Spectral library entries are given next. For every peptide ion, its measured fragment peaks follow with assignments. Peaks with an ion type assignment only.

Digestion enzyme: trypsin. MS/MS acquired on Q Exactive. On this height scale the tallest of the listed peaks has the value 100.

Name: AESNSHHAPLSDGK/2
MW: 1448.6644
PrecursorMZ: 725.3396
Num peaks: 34
129.102 30 y1-H2O
130.086 13 y1-NH3
147.113 12 y1
173.092 27 a2
186.123 15 y2-H2O
201.088 21 b2
204.135 100 y2
209.103 7 internal HA
275.124 5 internal HH
288.119 5 b3
319.162 31 y3
388.183 5 y4-H2O
406.194 46 y4
413.204 12 internal PLSD
417.674 10 b8++
466.207 7 b9++
519.278 5 y5
598.255 20 a6
608.245 6 b6-H2O
616.332 75 y6
623.776 5 b12++
625.297 20 y12++
626.256 20 b6
687.366 38 y7
735.319 27 a7
763.311 42 b7
816.338 6 b8-H2O
817.324 5 b8-NH3
824.432 30 y8
834.346 48 b8
961.488 7 y9
1044.483 5 b10
1246.537 5 b12
1249.586 5 y12
Chance of being right: 0.99

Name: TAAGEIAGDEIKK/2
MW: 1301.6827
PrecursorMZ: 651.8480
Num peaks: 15
129.102 29 y1-H2O
145.097 96 a2
147.113 14 y1
173.092 100 b2
258.107 22 internal AGE
275.206 18 y2
283.142 16 b4-H2O
373.137 18 internal AGDE
430.189 19 b5
517.342 15 y4
689.385 19 y6
760.425 87 y7
873.508 27 y8
1059.570 50 y10
1130.598 50 y11
Chance of being right: 0.99

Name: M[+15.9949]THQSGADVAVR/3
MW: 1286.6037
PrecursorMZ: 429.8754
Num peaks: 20
129.066 4 internal GA
143.118 7 internal VA-CO
158.093 5 y1-NH3
171.113 13 internal VA
175.119 47 y1
216.097 6 internal QS
249.096 4 b4-NH3++
257.160 5 y2-NH3
266.123 5 internal HQ
274.187 27 y2
286.138 5 internal ADV
328.197 5 y3-NH3
345.224 100 y3
444.294 53 y4
559.321 46 y5
630.355 7 y6
658.262 4 b6
774.409 5 y8
780.331 6 b8-CH4SO
844.325 16 b8
Chance of being right: 0.95

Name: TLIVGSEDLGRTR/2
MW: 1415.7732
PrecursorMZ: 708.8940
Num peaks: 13
175.119 6 y1
187.144 57 a2
215.139 100 b2
328.224 40 b3
545.287 17 y10++
601.828 36 y11++
658.371 6 y12++
700.390 6 b7
933.475 7 y8
973.468 21 y9-NH3
990.501 18 y9
1072.541 18 y10-NH3
1089.568 17 y10
Chance of being right: 0.99